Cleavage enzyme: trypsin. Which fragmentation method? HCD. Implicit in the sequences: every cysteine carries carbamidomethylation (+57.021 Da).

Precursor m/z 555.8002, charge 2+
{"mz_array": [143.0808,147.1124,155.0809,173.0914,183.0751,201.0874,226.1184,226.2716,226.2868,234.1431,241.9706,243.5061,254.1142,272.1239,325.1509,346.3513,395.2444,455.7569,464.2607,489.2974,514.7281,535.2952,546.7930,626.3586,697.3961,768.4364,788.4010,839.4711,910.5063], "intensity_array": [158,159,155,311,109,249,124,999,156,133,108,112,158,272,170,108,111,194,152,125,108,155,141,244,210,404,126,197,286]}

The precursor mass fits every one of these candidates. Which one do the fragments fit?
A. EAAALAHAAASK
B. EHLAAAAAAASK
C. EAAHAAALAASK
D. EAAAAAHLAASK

Answer D: EAAAAAHLAASK.

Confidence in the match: 0.99
Fragment ions:
y8: 768.4364
a2: 173.0914
y10: 910.5063
b3: 272.1239
b2: 201.0874
y6: 626.3586
y7: 697.3961
y9: 839.4711
y10^2: 455.7569
b4-H2O: 325.1509
y1: 147.1124
b3-H2O: 254.1142
int(AA): 143.0808
precursor-H2O^2: 546.7930
y2: 234.1431
b9-H2O: 788.4010
y5: 489.2974
b2-H2O: 183.0751